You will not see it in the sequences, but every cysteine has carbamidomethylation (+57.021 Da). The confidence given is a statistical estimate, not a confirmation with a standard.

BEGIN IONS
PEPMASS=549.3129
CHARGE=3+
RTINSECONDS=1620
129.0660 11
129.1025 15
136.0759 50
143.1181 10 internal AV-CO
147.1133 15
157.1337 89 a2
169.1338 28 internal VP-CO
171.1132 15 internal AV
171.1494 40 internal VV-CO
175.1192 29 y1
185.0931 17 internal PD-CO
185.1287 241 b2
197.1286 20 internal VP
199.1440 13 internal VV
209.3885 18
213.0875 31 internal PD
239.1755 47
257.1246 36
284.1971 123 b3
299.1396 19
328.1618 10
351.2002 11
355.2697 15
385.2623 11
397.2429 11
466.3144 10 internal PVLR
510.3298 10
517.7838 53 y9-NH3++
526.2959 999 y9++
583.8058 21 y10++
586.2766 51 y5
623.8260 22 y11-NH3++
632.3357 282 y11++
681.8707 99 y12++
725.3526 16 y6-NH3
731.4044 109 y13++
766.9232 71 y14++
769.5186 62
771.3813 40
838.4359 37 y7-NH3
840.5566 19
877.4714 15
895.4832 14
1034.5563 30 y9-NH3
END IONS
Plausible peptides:
1. IAVVPDPVLRPCPGR - 99%
Precursor mass error: +2.1 ppm
Matched intensity: 85%
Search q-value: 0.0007
Precursor neutral mass: 1644.917 Da
Peptide ends: one end was not made by the enzyme

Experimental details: The sample material stems from Ursus arctos arctos. Sample conditions: material: blood plasma (EDTA); extract: 50K MWCO filter permeate. The protease used was trypsin. Fragmentation was carried out by HCD, with Q Exactive HF as the instrument.